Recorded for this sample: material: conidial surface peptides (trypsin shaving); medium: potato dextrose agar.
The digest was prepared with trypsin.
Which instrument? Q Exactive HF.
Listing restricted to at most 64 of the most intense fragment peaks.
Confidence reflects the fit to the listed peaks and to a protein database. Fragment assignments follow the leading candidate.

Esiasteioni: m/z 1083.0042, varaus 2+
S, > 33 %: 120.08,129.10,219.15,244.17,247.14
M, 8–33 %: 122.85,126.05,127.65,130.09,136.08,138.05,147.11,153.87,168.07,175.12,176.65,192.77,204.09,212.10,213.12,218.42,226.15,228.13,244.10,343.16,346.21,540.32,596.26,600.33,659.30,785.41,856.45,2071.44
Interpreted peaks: y1 +K 147.11, y2 +P 244.17, y6 600.33, y8 +GQ 785.41, y9 +A 856.45, b2 +FV 247.14, b3 +V 346.21, y1-H2O 129.10, y1-NH3 130.09, y2-H2O 226.15, a2 219.15, int. VQ 228.13, F immonium 120.08
Sequence: FVVQDDESM[Oxidation]LEAGQAEGVPK
Confidence: good
PTMs: oxidation on M9 | Explained intensity: 60% | Backbone bonds with an ion: 7 of 19 | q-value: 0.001 | Neutral mass: 2163.994 Da | Peptide ends: one end was not made by the enzyme | Residues the ladder does not order: F1-V2, Q4-E11, G13-Q14, A15-V18